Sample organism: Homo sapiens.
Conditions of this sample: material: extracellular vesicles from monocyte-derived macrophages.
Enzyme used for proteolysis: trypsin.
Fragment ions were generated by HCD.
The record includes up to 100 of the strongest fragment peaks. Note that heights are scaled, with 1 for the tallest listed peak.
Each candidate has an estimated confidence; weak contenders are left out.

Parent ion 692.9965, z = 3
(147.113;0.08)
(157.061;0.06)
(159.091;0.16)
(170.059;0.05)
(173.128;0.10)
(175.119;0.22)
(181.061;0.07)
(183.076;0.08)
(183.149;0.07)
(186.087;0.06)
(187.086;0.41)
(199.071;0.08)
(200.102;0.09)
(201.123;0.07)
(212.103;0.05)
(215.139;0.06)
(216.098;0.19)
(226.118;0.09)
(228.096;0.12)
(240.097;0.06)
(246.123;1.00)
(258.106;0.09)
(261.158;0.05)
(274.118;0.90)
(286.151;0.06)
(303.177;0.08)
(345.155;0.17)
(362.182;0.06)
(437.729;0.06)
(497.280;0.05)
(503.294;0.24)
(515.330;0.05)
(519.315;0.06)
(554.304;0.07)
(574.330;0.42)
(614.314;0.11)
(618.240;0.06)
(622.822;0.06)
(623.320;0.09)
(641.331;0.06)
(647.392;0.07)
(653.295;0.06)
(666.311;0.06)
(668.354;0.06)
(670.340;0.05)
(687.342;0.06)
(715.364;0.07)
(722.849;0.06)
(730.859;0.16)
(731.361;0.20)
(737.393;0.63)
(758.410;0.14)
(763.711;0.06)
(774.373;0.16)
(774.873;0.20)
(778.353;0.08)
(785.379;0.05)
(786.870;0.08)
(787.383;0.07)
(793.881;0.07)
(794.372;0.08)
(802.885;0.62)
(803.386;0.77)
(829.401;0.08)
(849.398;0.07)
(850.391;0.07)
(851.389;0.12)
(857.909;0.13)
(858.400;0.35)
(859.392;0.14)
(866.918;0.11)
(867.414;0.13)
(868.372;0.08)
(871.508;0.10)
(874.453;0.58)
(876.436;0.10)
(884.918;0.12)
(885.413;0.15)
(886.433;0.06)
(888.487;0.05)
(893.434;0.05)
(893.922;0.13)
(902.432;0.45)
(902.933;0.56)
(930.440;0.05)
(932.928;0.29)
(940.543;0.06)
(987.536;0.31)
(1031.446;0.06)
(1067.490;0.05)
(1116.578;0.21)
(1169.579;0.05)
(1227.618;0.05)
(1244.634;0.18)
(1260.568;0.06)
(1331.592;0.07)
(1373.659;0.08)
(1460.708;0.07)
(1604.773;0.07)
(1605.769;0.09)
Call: SWAQGSSEQELHYASLQR
Posterior probability: 0.99
Monoisotopic mass: 2075.9661 Da
Matched intensity: 69%
Measured neutral mass: 2075.968 Da
Order not fixed by the main ion series: S1-W2, S15-L16
Ion assignments: 159.091: W immonium | 173.128: int(SL-CO) | 175.119: y1 | 186.087: int(QG) | 200.102: int(AQ) | 201.123: int(SL) | 240.097: int(EQ-H2O) | 246.123: a2 | 258.106: int(EQ) | 274.118: b2 | 286.151: y2-NH3 | 303.177: y2 | 345.155: b3 | 437.729: y7 2+ | 503.294: y4 | 574.330: y5 | 614.314: y10-NH3 2+ | 622.822: y10 2+ | 623.320: y10 2+ 13C | 687.342: y11 2+ | 730.859: y12 2+ | 731.361: y12 2+ 13C | 737.393: y6 | 774.373: y13 2+ | 774.873: y13 2+ 13C | 793.881: y14-H2O 2+ | 794.372: y14-NH3 2+ | 802.885: y14 2+ | 803.386: y14 2+ 13C | 857.909: y15-H2O 2+ | 858.400: y15-NH3 2+ | 866.918: y15 2+ | 867.414: y15 2+ 13C | 874.453: y7 | 893.434: y16-H2O 2+ | 893.922: y16-NH3 2+ | 902.432: y16 2+ | 902.933: y16 2+ 13C | 987.536: y8 | 1116.578: y9 | 1227.618: y10-NH3 | 1244.634: y10 | 1460.708: y12 | 1604.773: y14 | 1605.769: y14 13C